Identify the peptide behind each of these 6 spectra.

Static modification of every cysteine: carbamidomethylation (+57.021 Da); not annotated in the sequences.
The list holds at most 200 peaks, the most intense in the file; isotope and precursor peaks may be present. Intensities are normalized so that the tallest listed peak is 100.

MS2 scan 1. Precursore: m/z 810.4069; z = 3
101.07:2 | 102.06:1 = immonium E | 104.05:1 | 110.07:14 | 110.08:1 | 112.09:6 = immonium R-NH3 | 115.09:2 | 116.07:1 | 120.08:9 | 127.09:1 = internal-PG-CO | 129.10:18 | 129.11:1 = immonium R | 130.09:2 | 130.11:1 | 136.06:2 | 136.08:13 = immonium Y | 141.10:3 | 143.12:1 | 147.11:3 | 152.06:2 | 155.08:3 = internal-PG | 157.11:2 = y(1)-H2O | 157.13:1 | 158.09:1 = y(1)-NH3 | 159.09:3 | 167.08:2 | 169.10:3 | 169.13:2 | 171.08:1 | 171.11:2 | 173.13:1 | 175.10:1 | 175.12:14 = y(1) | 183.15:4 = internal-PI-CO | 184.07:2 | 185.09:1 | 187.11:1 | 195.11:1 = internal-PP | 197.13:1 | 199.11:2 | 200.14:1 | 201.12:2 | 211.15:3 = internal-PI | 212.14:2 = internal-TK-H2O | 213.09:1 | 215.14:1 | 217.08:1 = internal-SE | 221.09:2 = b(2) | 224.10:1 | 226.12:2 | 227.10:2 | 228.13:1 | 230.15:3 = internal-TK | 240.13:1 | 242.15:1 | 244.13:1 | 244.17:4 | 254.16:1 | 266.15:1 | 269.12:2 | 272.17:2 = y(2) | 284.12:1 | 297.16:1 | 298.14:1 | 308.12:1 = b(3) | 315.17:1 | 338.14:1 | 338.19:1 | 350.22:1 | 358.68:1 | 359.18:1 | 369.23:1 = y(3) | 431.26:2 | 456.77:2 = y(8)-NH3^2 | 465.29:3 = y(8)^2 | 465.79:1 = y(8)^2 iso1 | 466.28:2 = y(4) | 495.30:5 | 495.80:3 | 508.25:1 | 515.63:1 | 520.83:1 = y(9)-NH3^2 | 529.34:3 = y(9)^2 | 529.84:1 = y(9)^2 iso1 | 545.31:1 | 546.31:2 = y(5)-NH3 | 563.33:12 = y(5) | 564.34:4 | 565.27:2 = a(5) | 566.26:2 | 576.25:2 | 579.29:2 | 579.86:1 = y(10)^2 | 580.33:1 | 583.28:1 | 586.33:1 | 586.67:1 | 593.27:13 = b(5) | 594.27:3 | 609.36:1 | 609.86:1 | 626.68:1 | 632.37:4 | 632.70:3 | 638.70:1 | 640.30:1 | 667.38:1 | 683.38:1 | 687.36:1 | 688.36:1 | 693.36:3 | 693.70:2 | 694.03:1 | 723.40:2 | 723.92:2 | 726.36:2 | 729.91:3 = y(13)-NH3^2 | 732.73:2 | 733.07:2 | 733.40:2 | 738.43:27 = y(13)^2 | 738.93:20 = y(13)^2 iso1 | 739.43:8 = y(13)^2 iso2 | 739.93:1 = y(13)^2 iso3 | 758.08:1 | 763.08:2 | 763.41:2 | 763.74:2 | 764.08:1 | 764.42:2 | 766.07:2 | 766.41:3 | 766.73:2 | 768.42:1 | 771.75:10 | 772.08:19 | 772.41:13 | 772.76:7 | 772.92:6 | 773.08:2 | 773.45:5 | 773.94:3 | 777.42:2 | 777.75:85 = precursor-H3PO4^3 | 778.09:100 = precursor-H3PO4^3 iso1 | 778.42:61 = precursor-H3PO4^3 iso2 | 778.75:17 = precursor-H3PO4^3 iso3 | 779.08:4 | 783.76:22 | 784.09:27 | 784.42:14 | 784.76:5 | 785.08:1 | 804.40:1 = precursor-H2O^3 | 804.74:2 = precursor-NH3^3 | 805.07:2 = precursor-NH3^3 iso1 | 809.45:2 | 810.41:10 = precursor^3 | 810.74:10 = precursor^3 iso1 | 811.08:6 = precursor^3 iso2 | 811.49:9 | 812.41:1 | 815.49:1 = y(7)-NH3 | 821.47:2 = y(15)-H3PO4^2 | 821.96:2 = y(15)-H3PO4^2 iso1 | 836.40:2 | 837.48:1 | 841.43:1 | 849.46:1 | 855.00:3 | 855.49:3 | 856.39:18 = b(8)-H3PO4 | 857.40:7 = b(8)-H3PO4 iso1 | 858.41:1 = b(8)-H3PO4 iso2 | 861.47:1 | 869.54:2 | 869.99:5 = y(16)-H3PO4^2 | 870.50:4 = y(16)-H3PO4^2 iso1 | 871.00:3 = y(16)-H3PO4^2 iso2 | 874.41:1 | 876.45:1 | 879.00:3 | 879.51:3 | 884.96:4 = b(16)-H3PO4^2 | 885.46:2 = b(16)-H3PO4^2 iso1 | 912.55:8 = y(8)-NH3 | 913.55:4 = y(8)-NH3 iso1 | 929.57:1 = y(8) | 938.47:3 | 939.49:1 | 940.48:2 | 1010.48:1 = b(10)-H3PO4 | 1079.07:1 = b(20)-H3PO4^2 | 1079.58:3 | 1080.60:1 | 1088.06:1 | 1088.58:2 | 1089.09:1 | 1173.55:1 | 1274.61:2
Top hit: YGSERPPS[Phospho]PGYTKPIRPPPPR, high

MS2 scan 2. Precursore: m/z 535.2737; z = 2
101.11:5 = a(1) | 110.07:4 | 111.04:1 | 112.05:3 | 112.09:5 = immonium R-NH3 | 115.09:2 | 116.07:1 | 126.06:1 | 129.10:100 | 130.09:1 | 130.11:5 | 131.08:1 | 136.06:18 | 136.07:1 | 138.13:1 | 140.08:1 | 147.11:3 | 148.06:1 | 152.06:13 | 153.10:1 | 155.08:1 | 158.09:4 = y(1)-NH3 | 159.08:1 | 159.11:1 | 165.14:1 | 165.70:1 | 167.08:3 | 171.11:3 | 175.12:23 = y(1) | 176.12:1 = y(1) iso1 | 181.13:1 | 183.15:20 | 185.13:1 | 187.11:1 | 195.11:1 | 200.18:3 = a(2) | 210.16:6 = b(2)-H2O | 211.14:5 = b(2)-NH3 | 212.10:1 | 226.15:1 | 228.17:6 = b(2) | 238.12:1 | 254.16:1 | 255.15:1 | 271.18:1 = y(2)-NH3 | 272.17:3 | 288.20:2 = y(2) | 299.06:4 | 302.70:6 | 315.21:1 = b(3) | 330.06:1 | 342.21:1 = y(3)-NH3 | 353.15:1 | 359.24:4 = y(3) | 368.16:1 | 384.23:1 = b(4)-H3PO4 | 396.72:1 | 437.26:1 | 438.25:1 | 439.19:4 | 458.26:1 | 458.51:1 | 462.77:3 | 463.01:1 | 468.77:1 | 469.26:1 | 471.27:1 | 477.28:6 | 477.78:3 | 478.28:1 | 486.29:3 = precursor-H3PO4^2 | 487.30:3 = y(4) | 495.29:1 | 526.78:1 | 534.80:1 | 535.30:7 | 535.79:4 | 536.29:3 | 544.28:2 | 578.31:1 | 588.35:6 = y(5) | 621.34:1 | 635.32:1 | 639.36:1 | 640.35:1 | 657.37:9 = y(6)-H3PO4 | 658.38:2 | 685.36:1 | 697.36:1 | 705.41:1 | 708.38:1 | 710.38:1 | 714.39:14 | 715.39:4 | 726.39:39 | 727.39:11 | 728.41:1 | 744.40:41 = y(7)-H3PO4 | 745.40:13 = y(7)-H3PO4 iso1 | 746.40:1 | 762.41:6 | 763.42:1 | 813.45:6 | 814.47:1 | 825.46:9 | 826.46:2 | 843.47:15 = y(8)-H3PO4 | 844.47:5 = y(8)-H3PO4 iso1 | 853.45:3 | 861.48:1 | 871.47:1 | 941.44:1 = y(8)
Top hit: KVSS[Phospho]TQALR, fairly high; alternatively KVS[Phospho]STQALR, very low

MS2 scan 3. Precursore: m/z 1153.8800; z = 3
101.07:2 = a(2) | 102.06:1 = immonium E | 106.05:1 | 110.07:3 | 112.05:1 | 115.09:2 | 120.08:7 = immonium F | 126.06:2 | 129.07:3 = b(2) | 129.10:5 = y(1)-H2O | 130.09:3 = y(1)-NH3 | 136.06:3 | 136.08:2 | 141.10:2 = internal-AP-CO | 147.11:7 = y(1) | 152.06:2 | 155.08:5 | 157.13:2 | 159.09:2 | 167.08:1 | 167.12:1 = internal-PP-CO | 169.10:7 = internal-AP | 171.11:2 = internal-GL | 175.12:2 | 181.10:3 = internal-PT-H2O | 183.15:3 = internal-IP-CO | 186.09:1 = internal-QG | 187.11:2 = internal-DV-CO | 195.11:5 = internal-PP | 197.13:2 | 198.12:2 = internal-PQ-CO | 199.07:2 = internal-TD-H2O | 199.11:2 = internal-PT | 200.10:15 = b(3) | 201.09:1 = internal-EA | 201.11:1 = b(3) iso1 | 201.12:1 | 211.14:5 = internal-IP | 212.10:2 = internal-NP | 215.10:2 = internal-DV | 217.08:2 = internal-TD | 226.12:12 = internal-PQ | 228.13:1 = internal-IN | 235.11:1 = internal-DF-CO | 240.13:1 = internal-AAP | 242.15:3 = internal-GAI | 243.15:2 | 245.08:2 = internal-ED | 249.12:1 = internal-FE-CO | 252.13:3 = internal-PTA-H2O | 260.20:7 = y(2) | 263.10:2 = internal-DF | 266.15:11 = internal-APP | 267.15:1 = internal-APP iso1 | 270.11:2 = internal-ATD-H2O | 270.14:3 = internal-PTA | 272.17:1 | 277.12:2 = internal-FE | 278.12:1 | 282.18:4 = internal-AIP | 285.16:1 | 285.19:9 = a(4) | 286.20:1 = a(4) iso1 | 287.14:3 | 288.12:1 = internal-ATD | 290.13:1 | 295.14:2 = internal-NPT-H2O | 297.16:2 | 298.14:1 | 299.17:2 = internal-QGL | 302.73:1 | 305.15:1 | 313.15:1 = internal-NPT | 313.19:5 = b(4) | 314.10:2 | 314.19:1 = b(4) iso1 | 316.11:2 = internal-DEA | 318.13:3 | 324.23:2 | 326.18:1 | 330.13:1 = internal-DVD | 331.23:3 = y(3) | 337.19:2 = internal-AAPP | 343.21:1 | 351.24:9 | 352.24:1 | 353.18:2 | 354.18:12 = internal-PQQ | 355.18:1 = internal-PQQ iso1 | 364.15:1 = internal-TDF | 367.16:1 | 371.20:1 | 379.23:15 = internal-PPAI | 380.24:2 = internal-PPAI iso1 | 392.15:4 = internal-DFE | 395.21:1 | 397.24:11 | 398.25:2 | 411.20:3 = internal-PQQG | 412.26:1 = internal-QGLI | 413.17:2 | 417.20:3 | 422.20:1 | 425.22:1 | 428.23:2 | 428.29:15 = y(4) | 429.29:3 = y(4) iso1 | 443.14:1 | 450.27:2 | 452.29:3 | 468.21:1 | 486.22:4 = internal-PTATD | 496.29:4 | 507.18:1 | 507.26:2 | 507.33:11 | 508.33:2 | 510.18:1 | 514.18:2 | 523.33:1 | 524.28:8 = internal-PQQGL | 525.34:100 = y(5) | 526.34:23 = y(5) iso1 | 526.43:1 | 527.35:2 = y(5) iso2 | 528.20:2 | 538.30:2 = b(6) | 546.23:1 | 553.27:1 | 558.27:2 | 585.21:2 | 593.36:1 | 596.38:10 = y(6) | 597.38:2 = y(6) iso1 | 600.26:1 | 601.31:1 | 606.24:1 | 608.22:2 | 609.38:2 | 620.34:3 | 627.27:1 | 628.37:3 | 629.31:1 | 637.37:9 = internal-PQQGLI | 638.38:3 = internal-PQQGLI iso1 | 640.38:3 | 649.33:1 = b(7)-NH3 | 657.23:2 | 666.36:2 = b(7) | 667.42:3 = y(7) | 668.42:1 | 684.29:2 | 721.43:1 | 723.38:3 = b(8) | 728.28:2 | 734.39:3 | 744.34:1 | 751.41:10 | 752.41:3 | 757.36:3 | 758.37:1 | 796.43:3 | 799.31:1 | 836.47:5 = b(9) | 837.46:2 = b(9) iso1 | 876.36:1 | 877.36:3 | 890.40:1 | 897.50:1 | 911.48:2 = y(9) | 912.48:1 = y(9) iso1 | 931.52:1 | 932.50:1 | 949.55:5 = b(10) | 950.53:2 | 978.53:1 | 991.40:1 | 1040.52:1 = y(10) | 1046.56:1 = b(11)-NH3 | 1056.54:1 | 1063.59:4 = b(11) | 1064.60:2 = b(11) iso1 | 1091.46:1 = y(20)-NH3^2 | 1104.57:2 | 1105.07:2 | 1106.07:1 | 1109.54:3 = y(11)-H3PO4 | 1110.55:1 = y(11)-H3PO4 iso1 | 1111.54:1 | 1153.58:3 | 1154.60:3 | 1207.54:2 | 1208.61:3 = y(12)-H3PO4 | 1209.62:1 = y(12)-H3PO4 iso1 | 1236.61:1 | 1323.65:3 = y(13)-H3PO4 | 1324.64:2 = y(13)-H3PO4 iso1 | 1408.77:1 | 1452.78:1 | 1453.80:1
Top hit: AGAIPQQGLINPTATDFEDVDVS[Phospho]EDEAAPPAIK, high

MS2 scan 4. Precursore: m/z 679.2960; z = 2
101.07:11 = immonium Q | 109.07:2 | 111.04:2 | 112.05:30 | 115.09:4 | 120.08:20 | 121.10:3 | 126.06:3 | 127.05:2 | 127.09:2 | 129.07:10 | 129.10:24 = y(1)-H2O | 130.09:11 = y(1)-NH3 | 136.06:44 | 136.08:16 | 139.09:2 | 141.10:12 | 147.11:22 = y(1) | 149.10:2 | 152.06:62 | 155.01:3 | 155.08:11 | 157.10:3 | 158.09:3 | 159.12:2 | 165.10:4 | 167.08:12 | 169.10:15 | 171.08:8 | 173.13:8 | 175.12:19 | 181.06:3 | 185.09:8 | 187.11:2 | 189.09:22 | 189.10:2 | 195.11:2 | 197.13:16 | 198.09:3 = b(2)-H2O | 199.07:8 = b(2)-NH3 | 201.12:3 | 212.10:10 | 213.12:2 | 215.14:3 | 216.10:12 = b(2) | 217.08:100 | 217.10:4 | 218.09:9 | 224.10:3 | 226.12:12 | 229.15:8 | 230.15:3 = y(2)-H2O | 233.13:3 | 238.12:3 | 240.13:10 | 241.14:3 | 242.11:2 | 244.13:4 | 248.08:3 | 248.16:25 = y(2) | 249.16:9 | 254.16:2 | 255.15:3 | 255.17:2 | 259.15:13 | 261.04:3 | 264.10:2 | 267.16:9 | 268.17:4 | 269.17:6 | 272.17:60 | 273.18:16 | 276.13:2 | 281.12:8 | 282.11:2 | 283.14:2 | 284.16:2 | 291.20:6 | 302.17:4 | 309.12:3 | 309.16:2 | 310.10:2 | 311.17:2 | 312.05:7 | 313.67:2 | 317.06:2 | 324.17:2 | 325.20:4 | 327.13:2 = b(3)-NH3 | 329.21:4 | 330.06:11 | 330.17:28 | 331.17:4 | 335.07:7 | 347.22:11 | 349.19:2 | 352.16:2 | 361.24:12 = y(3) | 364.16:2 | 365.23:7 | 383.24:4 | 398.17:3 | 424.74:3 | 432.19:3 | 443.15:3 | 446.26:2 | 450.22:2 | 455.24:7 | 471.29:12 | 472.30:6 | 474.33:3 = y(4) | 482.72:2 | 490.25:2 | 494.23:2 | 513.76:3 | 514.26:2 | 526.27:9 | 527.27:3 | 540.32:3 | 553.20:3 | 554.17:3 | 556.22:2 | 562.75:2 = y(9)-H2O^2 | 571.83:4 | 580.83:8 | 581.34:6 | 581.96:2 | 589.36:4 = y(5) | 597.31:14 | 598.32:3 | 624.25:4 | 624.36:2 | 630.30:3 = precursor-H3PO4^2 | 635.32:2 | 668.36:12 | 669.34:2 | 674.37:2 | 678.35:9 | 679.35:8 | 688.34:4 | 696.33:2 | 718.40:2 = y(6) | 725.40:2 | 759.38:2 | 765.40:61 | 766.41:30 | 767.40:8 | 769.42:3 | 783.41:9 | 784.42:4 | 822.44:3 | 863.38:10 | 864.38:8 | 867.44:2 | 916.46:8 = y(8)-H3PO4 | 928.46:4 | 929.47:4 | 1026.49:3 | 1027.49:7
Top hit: TNQS[Phospho]EEDIITK, fairly high

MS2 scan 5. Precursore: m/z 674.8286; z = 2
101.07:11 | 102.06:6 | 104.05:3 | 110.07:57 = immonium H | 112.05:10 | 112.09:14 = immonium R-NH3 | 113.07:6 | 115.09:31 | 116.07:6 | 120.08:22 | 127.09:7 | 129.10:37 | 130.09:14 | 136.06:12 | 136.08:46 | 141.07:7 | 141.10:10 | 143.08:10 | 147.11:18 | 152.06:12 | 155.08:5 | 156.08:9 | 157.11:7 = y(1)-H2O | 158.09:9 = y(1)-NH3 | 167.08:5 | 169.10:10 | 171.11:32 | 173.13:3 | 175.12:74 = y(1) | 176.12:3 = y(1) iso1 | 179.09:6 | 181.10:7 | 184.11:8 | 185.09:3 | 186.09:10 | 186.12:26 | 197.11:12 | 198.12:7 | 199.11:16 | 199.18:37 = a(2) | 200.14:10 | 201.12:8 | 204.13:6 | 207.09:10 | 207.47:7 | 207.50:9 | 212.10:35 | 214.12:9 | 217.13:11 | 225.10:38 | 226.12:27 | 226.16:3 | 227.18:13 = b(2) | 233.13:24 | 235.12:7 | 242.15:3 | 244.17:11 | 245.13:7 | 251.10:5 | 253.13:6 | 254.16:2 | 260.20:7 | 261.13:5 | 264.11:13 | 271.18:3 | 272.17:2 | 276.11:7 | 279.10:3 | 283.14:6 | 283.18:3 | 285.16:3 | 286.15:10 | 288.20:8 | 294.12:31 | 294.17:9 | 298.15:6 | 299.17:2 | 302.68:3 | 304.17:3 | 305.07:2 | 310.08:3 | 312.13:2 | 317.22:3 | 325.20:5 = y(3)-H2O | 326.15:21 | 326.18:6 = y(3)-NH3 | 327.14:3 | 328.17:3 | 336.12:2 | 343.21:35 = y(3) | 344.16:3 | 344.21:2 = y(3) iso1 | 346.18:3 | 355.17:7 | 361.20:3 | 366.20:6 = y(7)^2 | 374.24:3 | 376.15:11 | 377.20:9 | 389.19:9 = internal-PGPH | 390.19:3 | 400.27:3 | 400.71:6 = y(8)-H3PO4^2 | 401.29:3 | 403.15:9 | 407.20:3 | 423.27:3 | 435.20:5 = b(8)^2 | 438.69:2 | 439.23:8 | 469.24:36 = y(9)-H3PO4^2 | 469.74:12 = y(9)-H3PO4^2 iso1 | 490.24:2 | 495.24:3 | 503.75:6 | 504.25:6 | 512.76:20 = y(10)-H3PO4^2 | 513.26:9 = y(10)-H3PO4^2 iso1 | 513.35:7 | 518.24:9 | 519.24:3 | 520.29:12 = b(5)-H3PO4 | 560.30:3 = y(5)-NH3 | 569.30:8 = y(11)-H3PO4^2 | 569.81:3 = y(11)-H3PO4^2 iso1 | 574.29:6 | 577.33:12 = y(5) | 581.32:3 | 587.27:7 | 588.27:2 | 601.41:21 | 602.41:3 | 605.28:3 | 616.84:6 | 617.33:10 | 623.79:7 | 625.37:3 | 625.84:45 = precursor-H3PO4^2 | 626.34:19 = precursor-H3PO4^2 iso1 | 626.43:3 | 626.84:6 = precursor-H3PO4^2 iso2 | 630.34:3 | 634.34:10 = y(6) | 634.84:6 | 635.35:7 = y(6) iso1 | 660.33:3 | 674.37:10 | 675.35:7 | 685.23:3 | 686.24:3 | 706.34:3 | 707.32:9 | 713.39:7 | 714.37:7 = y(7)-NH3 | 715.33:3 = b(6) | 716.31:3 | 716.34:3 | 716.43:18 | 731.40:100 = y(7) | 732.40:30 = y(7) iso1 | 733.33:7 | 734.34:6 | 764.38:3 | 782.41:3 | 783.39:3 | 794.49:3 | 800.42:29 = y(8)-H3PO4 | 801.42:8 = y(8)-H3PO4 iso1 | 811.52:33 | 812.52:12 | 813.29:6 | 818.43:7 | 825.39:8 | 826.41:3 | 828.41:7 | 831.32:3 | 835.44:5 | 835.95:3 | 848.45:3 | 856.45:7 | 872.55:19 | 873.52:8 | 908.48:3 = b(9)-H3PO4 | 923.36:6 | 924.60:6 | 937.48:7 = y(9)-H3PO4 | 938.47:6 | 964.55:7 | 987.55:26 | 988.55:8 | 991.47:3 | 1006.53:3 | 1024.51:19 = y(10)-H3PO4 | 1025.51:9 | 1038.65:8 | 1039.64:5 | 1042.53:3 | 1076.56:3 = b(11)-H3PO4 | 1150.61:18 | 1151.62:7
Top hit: LISHS[Phospho]PGPHPAR, high

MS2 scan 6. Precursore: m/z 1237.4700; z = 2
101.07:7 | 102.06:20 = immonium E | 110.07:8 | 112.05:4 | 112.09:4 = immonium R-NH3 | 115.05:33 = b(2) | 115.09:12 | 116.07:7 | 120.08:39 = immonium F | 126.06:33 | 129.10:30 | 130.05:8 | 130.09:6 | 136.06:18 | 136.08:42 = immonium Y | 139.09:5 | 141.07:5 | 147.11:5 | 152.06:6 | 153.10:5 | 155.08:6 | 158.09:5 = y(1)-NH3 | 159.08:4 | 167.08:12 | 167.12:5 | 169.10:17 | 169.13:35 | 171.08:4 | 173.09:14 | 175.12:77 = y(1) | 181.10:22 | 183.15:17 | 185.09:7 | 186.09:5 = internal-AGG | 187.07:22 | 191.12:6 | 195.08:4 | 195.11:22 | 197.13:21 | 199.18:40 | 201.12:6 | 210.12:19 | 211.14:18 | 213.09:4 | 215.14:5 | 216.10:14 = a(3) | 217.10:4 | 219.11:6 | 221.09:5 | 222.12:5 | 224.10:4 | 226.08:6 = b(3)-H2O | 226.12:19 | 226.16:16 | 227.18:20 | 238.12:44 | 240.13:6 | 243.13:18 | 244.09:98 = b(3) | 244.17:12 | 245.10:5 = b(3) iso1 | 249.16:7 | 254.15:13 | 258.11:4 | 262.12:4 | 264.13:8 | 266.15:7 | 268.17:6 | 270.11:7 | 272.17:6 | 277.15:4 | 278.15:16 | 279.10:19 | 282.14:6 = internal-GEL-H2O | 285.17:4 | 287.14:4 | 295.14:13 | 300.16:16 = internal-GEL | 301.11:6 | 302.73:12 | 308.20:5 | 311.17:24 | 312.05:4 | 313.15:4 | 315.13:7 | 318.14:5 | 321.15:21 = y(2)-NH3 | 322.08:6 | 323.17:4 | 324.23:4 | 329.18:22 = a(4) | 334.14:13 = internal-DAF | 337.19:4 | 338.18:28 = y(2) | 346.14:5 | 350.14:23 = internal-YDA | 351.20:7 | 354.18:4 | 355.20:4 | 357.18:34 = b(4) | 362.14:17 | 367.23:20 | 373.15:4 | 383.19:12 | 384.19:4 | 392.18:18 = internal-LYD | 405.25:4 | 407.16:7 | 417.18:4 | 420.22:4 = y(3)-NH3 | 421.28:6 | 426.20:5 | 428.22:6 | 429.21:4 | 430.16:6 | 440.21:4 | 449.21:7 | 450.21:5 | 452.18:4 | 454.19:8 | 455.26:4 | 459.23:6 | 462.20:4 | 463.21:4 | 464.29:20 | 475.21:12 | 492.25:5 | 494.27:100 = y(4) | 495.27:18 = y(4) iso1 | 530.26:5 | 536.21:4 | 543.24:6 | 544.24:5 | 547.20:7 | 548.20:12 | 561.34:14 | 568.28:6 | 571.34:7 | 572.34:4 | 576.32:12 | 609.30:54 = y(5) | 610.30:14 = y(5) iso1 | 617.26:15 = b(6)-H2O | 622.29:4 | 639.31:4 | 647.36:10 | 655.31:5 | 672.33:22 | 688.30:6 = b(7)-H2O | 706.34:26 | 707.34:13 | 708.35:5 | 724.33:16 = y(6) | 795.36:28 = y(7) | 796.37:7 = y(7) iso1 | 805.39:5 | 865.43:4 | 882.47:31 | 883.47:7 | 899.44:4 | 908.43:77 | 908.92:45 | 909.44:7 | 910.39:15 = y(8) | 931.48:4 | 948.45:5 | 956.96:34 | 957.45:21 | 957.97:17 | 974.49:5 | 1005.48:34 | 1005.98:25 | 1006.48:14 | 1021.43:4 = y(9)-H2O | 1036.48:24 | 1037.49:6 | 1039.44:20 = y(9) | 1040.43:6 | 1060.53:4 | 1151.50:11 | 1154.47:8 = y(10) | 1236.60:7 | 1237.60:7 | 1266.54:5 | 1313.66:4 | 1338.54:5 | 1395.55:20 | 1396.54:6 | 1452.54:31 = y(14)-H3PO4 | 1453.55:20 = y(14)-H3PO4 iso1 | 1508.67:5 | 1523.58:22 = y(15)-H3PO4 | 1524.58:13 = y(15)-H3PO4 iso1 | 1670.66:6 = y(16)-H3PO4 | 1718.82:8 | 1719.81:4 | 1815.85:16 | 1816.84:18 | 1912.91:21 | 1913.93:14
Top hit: GGELYDAFAGGS[Phospho]DDEDADDGVYR, high

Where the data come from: The sample comes from Neurospora crassa. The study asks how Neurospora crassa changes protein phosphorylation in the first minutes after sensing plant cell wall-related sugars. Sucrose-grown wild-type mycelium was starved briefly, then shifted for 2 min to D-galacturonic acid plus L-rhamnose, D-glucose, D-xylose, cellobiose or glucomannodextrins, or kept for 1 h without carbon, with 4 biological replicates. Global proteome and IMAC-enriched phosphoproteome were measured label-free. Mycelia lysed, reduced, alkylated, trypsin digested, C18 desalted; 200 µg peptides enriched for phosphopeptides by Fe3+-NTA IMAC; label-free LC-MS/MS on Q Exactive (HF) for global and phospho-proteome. Enzyme used for proteolysis: trypsin.